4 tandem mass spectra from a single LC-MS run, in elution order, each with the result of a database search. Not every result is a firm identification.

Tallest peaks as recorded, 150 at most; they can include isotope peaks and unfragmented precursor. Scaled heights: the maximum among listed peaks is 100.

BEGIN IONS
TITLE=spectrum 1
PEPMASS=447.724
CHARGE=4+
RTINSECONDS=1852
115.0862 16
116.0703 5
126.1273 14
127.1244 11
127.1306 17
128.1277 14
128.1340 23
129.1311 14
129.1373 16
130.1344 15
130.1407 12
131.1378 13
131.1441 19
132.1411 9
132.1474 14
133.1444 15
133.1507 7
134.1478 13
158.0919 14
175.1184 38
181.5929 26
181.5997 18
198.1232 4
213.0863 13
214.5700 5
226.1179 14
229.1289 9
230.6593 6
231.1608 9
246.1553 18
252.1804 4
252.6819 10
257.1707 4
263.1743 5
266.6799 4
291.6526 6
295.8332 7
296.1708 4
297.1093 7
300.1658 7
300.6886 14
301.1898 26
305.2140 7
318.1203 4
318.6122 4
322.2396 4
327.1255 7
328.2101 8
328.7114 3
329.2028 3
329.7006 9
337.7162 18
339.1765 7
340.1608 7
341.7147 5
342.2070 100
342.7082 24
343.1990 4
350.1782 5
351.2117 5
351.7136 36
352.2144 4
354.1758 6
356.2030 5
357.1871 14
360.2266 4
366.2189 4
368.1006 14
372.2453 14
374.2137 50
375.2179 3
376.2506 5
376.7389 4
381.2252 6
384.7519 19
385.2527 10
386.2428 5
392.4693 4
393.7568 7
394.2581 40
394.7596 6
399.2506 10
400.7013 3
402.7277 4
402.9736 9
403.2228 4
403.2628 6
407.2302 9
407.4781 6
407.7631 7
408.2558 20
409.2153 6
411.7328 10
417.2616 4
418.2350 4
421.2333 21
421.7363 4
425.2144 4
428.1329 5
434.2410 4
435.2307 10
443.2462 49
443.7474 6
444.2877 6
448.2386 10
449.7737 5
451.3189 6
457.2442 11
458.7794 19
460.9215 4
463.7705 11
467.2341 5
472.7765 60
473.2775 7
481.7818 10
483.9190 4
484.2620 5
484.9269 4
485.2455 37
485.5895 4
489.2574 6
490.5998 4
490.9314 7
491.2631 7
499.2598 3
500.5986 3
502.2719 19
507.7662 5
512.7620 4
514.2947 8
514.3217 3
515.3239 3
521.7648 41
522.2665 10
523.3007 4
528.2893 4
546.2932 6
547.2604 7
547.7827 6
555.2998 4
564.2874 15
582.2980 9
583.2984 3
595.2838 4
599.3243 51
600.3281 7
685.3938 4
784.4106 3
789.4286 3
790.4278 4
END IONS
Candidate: [TMTpro]-RAS[Phospho]TIEM[Oxidation]PQQAR
How sure: 95%
Competing matches: none close
Protein: Phospholamban (Pln, P61014)
Observed mass: 1786.867 Da
Order not fixed by the main ion series: none
Ions assigned: [(126.1273, "reporter ion"), (127.1244, "reporter ion"), (127.1306, "reporter ion"), (128.1277, "reporter ion"), (128.1340, "reporter ion"), (129.1311, "reporter ion"), (129.1373, "reporter ion"), (130.1344, "reporter ion"), (130.1407, "reporter ion"), (131.1378, "reporter ion"), (131.1441, "reporter ion"), (132.1411, "reporter ion"), (132.1474, "reporter ion"), (133.1444, "reporter ion"), (133.1507, "reporter ion"), (134.1478, "reporter ion"), (158.0919, "y1-NH3"), (175.1184, "y1"), (229.1289, "y2-NH3"), (231.1608, "b1 2+"), (246.1553, "y2"), (266.6799, "b2 2+"), (291.6526, "y5-NH3 2+"), (300.1658, "y5 2+"), (301.1898, "b3-H3PO4 2+"), (305.2140, "intact tag"), (350.1782, "b3 2+"), (351.7136, "b4-H3PO4 2+"), (352.2144, "b4-H3PO4 2+ M+1"), (354.1758, "int PQQ"), (356.2030, "y3-H2O"), (357.1871, "y3-NH3"), (374.2137, "y3"), (375.2179, "y3 M+1"), (400.7013, "b4 2+"), (408.2558, "b5-H3PO4 2+"), (425.2144, "int PQQA"), (457.2442, "b5 2+"), (472.7765, "b6-H3PO4 2+"), (473.2775, "b6-H3PO4 2+ M+1"), (484.2620, "y4-H2O"), (485.2455, "y4-NH3"), (502.2719, "y4"), (512.7620, "b6-H2O 2+"), (515.3239, "b2-NH3"), (521.7648, "b6 2+"), (522.2665, "b6 2+ M+1"), (546.2932, "b7-H3PO4 2+"), (582.2980, "y5-NH3"), (583.2984, "y5-NH3 M+1"), (595.2838, "b7 2+"), (599.3243, "y5"), (600.3281, "y5 M+1")]

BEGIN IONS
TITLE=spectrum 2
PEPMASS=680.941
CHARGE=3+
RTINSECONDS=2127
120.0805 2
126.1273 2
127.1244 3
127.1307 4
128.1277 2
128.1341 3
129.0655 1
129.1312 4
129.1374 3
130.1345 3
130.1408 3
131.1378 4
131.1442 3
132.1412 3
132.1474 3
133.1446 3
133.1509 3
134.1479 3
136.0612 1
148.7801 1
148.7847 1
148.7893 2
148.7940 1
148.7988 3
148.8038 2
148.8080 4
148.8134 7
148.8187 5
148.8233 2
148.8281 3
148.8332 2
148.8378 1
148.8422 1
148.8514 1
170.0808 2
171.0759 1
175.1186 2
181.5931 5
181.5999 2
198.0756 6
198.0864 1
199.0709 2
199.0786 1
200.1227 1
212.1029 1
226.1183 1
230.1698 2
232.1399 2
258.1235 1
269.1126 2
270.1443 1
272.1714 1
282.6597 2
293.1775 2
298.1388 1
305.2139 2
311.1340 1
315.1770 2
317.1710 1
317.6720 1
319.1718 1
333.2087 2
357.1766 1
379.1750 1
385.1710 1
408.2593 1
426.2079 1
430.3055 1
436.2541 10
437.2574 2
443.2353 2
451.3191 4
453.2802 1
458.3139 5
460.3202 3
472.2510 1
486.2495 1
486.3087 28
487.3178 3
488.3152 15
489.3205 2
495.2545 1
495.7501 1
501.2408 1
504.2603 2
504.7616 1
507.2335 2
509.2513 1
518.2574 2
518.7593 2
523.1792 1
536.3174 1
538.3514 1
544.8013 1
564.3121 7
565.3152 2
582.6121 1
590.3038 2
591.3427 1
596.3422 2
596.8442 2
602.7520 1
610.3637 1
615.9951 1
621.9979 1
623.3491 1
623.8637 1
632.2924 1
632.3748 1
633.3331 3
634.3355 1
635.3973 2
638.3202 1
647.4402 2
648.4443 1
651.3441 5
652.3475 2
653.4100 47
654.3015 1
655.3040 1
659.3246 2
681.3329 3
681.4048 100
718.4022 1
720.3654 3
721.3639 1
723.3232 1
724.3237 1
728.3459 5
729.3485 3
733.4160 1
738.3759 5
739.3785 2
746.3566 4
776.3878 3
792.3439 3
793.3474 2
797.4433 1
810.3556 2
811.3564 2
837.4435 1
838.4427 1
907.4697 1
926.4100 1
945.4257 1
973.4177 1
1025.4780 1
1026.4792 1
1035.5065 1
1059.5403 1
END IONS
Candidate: [TMTpro]-MQSSVS[Phospho]ESS[Phospho]FQM[Oxidation]GR
How sure: 70%
Competing matches: [TMTpro]-MQSSVS[Phospho]ES[Phospho]SFQM[Oxidation]GR (25%)
The peaks do not settle the modification site.
Protein: Synaptopodin-2 (Synpo2, Q91YE8)
Observed mass: 2039.801 Da
Ions assigned (top candidate): [(120.0805, "imm. F"), (126.1273, "reporter ion"), (127.1244, "reporter ion"), (127.1307, "reporter ion"), (128.1277, "reporter ion"), (128.1341, "reporter ion"), (129.1312, "reporter ion"), (129.1374, "reporter ion"), (130.1345, "reporter ion"), (130.1408, "reporter ion"), (131.1378, "reporter ion"), (131.1442, "reporter ion"), (132.1412, "reporter ion"), (132.1474, "reporter ion"), (133.1446, "reporter ion"), (133.1509, "reporter ion"), (134.1479, "reporter ion"), (175.1186, "y1"), (232.1399, "y2"), (305.2139, "intact tag"), (315.1770, "y3-CH4SO"), (379.1750, "y3"), (408.2593, "a1"), (436.2541, "b1"), (437.2574, "b1 M+1"), (443.2353, "y4-CH4SO"), (507.2335, "y4"), (536.3174, "a2"), (564.3121, "b2"), (565.3152, "b2 M+1"), (590.3038, "y5-CH4SO"), (623.3491, "a3"), (633.3331, "b3-H2O"), (634.3355, "b3-H2O M+1"), (651.3441, "b3"), (652.3475, "b3 M+1"), (654.3015, "y5"), (655.3040, "y5 M+1"), (720.3654, "b4-H2O"), (721.3639, "b4-H2O M+1"), (723.3232, "y6-H3PO4"), (724.3237, "y6-H3PO4 M+1"), (738.3759, "b4"), (739.3785, "b4 M+1"), (810.3556, "y7-H3PO4"), (811.3564, "y7-H3PO4 M+1"), (837.4435, "b5"), (838.4427, "b5 M+1"), (1035.5065, "b7-H3PO4")]

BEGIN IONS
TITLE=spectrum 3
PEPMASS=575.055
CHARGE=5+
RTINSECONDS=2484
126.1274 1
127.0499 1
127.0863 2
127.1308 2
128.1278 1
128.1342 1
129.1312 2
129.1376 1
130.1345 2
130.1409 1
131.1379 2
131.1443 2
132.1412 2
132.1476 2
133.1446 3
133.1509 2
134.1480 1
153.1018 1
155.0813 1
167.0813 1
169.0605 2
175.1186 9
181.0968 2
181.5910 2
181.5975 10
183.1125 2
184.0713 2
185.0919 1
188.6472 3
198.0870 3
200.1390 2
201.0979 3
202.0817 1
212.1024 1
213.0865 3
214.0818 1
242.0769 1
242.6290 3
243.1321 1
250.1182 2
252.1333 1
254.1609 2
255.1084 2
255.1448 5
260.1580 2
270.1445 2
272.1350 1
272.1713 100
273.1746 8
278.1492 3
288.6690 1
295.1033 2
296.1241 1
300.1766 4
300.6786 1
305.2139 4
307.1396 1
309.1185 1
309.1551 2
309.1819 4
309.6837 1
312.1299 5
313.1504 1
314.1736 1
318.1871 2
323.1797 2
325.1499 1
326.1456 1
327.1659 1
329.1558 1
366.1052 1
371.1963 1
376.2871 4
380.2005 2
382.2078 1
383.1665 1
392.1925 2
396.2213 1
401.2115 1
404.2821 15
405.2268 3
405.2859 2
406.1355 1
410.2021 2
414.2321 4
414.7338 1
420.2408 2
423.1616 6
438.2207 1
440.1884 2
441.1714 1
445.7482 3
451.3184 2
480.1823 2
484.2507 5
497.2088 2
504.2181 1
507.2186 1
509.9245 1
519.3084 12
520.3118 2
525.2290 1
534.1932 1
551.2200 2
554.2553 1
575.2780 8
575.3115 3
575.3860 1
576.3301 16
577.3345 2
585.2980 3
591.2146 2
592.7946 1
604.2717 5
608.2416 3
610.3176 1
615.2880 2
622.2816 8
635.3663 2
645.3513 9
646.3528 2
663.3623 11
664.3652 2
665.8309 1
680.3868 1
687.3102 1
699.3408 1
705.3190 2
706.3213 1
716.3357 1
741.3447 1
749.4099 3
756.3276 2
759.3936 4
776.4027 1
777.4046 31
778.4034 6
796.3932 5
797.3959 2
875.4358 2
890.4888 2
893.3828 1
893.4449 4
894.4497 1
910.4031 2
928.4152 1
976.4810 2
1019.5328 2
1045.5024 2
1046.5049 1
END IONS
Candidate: [TMTpro]-VDGSNLEGGS[Phospho]QQGPST[Phospho]PPNTPDPR
How sure: 50%
Competing matches: [TMTpro]-VDGSNLEGGSQQGPS[Phospho]T[Phospho]PPNTPDPR (40%); [TMTpro]-VDGSNLEGGS[Phospho]QQGPS[Phospho]TPPNTPDPR (5%)
The peaks do not settle the modification site.
Protein: Myozenin-2 (Myoz2, Q9JJW5)
Observed mass: 2870.239 Da
Ions assigned (top candidate): [(126.1274, "reporter ion"), (127.0863, "int GP-CO"), (127.1308, "reporter ion"), (128.1278, "reporter ion"), (128.1342, "reporter ion"), (129.1312, "reporter ion"), (129.1376, "reporter ion"), (130.1345, "reporter ion"), (130.1409, "reporter ion"), (131.1379, "reporter ion"), (131.1443, "reporter ion"), (132.1412, "reporter ion"), (132.1476, "reporter ion"), (133.1446, "reporter ion"), (133.1509, "reporter ion"), (134.1480, "reporter ion"), (155.0813, "int GP"), (167.0813, "int PS-H2O"), (175.1186, "y1"), (184.0713, "int SN-H2O"), (185.0919, "int PS"), (202.0817, "int SN"), (212.1024, "int PN"), (213.0865, "int PD"), (242.6290, "y4 2+"), (243.1321, "int LE"), (254.1609, "y2-H2O"), (255.1448, "y2-NH3"), (272.1713, "y2"), (273.1746, "y2 M+1"), (305.2139, "intact tag"), (309.1551, "int PPN"), (313.1504, "int PNT"), (366.1052, "int PST[Phospho]"), (376.2871, "a1"), (404.2821, "b1"), (405.2859, "b1 M+1"), (410.2021, "int PPNT"), (438.2207, "y8-H2O 2+"), (484.2507, "y4"), (519.3084, "b2"), (520.3118, "b2 M+1"), (525.2290, "int PNTPD"), (585.2980, "y5"), (622.2816, "int PPNTPD"), (635.3663, "a4"), (645.3513, "b4-H2O"), (646.3528, "b4-H2O M+1"), (663.3623, "b4"), (664.3652, "b4 M+1"), (699.3408, "y6"), (749.4099, "a5"), (759.3936, "b5-H2O"), (777.4046, "b5"), (778.4034, "b5 M+1"), (796.3932, "y7"), (797.3959, "y7 M+1"), (875.4358, "y8-H2O"), (890.4888, "b6"), (893.4449, "y8"), (894.4497, "y8 M+1"), (976.4810, "y9-H3PO4"), (1019.5328, "b7")]

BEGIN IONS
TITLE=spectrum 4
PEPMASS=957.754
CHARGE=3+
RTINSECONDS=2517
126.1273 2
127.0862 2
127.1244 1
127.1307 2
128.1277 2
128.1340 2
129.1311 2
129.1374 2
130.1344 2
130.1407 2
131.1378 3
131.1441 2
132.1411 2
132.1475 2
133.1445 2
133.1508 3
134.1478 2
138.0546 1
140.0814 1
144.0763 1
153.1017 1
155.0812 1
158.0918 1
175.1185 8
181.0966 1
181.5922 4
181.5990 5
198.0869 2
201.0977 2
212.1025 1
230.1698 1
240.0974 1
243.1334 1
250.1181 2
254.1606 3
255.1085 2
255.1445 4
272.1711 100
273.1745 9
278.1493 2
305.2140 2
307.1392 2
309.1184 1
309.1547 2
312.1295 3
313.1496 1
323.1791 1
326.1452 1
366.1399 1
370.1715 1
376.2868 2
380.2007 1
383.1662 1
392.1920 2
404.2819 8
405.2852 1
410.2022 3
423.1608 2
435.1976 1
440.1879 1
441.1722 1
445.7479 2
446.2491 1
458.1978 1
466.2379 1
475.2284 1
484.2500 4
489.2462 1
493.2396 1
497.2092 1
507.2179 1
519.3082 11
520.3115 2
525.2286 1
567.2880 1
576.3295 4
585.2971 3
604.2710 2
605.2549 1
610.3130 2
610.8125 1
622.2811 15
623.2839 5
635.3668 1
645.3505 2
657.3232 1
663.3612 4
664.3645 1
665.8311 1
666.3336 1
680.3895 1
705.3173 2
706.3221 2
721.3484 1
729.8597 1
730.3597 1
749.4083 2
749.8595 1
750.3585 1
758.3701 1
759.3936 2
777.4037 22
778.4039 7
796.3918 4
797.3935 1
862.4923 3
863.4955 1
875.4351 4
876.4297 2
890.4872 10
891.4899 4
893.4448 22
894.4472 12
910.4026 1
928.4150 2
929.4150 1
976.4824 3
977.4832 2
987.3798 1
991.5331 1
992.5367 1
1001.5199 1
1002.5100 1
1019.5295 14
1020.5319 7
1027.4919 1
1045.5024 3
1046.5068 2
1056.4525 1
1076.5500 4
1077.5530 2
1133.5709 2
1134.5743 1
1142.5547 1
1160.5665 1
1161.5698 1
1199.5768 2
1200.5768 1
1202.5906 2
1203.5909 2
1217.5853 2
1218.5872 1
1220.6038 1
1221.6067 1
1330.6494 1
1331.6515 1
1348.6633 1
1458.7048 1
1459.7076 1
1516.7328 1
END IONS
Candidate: [TMTpro]-VDGSNLEGGS[Phospho]QQGPST[Phospho]PPNTPDPR
How sure: 80%
Competing matches: [TMTpro]-VDGSNLEGGSQQGPS[Phospho]T[Phospho]PPNTPDPR (10%); [TMTpro]-VDGSNLEGGS[Phospho]QQGPS[Phospho]TPPNTPDPR (5%)
The peaks do not settle the modification site.
Protein: Myozenin-2 (Myoz2, Q9JJW5)
Observed mass: 2870.240 Da
Ions assigned (top candidate): [(126.1273, "reporter ion"), (127.0862, "int GP-CO"), (127.1244, "reporter ion"), (127.1307, "reporter ion"), (128.1277, "reporter ion"), (128.1340, "reporter ion"), (129.1311, "reporter ion"), (129.1374, "reporter ion"), (130.1344, "reporter ion"), (130.1407, "reporter ion"), (131.1378, "reporter ion"), (131.1441, "reporter ion"), (132.1411, "reporter ion"), (132.1475, "reporter ion"), (133.1445, "reporter ion"), (133.1508, "reporter ion"), (134.1478, "reporter ion"), (155.0812, "int GP"), (158.0918, "y1-NH3"), (175.1185, "y1"), (212.1025, "int PN"), (243.1334, "int LE"), (254.1606, "y2-H2O"), (255.1445, "y2-NH3"), (272.1711, "y2"), (273.1745, "y2 M+1"), (305.2140, "intact tag"), (309.1547, "int PPN"), (313.1496, "int PNT"), (370.1715, "y3-NH3"), (376.2868, "a1"), (404.2819, "b1"), (405.2852, "b1 M+1"), (410.2022, "int PPNT"), (466.2379, "y4-H2O"), (484.2500, "y4"), (519.3082, "b2"), (520.3115, "b2 M+1"), (525.2286, "int PNTPD"), (567.2880, "y5-H2O"), (576.3295, "b3"), (585.2971, "y5"), (622.2811, "int PPNTPD"), (623.2839, "int PPNTPD M+1"), (635.3668, "a4"), (645.3505, "b4-H2O"), (663.3612, "b4"), (664.3645, "b4 M+1"), (749.4083, "a5"), (759.3936, "b5-H2O"), (777.4037, "b5"), (778.4039, "b5 M+1"), (796.3918, "y7"), (797.3935, "y7 M+1"), (862.4923, "a6"), (863.4955, "a6 M+1"), (875.4351, "y8-H2O"), (890.4872, "b6"), (891.4899, "b6 M+1"), (893.4448, "y8"), (894.4472, "y8 M+1"), (976.4824, "y9-H3PO4"), (977.4832, "y9-H3PO4 M+1"), (991.5331, "a7"), (992.5367, "a7 M+1"), (1001.5199, "b7-H2O"), (1002.5100, "b7-NH3"), (1019.5295, "b7"), (1020.5319, "b7 M+1"), (1056.4525, "y9-H2O"), (1076.5500, "b8"), (1077.5530, "b8 M+1"), (1133.5709, "b9"), (1134.5743, "b9 M+1"), (1160.5665, "y11-H3PO4"), (1161.5698, "y11-H3PO4 M+1"), (1202.5906, "b10-H3PO4"), (1203.5909, "b10-H3PO4 M+1"), (1217.5853, "y12-H3PO4"), (1218.5872, "y12-H3PO4 M+1"), (1330.6494, "b11-H3PO4"), (1331.6515, "b11-H3PO4 M+1"), (1458.7048, "b12-H3PO4"), (1459.7076, "b12-H3PO4 M+1")]

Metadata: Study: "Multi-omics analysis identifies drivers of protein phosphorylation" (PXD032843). Derived from Mus musculus. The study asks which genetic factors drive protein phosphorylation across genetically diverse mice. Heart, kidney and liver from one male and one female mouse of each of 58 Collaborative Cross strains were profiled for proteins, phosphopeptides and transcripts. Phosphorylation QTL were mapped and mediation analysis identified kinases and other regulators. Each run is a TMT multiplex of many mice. Urea lysis, reduction/alkylation, Lys-C/trypsin digestion, TMT16plex (heart, kidney) or TMT11plex (liver) labelling with pooled reference channel, Fe-NTA phosphopeptide enrichment; nanoLC on Orbitrap Eclipse/Lumos, SPS-MS3, FAIMS. The sample: strain: Collaborative Cross strains (mixed in multiplex); material: heart; treatment: fasted 6 hours; extract: Fe-NTA phosphopeptide enrichment; multiplexed samples: male and female mice of 58 Collaborative Cross strains plus pooled reference. The digest was prepared with trypsin. Peptide fragmentation: HCD.